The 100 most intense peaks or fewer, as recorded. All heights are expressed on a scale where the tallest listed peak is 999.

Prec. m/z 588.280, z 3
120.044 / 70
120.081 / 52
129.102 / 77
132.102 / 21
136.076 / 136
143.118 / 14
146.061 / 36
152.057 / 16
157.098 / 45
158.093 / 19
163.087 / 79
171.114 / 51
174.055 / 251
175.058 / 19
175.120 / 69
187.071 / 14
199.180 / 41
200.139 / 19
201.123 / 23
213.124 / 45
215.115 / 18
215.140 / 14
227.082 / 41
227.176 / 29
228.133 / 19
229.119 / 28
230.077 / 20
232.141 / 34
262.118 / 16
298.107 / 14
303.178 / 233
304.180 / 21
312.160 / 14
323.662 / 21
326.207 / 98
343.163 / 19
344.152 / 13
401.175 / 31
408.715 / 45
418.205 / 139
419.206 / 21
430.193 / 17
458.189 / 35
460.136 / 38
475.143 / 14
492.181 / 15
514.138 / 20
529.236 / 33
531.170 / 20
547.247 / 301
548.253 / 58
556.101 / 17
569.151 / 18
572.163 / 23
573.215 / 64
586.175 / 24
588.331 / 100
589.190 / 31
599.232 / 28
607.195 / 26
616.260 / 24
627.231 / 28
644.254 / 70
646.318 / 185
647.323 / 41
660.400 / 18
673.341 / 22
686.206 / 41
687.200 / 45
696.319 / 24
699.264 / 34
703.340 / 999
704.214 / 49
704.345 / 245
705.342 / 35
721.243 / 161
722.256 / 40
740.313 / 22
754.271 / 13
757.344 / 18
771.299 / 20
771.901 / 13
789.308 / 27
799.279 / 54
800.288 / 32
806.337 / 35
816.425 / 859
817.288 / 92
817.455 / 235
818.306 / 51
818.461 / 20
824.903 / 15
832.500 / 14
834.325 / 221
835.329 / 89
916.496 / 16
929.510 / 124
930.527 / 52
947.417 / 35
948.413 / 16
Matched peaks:
y1 +R 175.120
y2 +G 232.141
y3 +A 303.178
y4 +D 418.205
y5 +E 547.247
y6 +V 646.318
y6²⁺ 323.662
y7 +G 703.340
y8 +I 816.425
y8²⁺ 408.715
y9 +I 929.510
b2 +W(kyn)A 262.118
b5 +DDD 607.195
b6 +N 721.243
b7 +L 834.325
b8 +I 947.417
y1-NH3 158.093
y2-NH3 215.115
y4-NH3 401.175
y5-H2O 529.236
y7-H2O²⁺ 343.163
b6-NH3 704.214
a1 163.087
a7 806.337
int(GV-CO) 129.102
int(IG-CO) 143.118
int(GV) 157.098
int(IG) 171.114
int(AD) 187.071
int(LI-CO) 199.180
int(NL-CO) 200.139
int(VE-CO) 201.123
int(LI) 227.176
int(NL) 228.133
int(VE) 229.119
int(DN) 230.077
int(DDNL) 458.189
int(DDDN) 460.136
y3 iso1 304.180
y4 iso1 419.206
y5 iso1 548.253
y6 iso1 647.323
y7 iso1 704.345
y7 iso2 705.342
b7 iso1 835.329
b8 iso1 948.413
Sequence: W(kyn)ADDDNLIIGVEDAGR
Probability correct: 90%
Could also be: none close
Matched intensity: 68%
Organism: Aspergillus oryzae
Residues whose order the peaks leave open: W1-A2

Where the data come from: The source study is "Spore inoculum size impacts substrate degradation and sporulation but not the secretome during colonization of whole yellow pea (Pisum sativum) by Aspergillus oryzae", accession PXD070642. The study covers Lathyrus oleraceus and Aspergillus oryzae RIB40. Conditions of this sample: material: aqueous extract of colonized pea; time: 7 days; medium: whole yellow pea (solid-state fermentation). Protease used: trypsin. Tandem mass spectra were obtained on Orbitrap Exploris 480.